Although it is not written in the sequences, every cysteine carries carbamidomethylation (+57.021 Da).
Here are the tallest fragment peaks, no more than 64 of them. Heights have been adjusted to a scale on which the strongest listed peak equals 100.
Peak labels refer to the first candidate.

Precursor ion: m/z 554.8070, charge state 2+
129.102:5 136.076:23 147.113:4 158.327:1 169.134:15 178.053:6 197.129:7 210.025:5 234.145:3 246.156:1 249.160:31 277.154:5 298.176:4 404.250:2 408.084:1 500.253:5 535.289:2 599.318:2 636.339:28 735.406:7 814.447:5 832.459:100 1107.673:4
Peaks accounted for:
129.102 → y1-18
136.076 → Imm-Y
147.113 → y1
169.134 → PV-28 internal
197.129 → PV internal
234.145 → y2
249.160 → a2
277.154 → b2
298.176 → PVT internal
404.250 → y4
500.253 → PVTMA internal
535.289 → y5
599.318 → PVTMAV internal
636.339 → y6
735.406 → y7
814.447 → y8-18
832.459 → y8
Ranking:
#1 LYPVTMAVSK [0.99]
Monoisotopic mass: 1107.5998 Da
Precursor error: -0.3 ppm
Backbone bonds with an ion: 7 of 9
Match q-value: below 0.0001
Protein: Glucose-1-phosphate thymidylyltransferase 1 (rfbA, P37744)
Organism: Escherichia coli
Precursor neutral mass: 1107.599 Da
Order not shown by the fragments: L1-Y2, A7-V8

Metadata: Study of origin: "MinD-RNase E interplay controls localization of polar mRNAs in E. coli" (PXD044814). The material is from Escherichia coli. The sample: strain: chi1488 (minicell-producing); material: minicells (cell poles); extract: anti-GFP pull-down of MS2-GFP-bound RNA, on-bead tryptic digest. Proteolysis was carried out with trypsin. The mass spectrometer used for acquisition was Q Exactive Plus. The software merged each recognised isotope cluster into one peak at charge 1.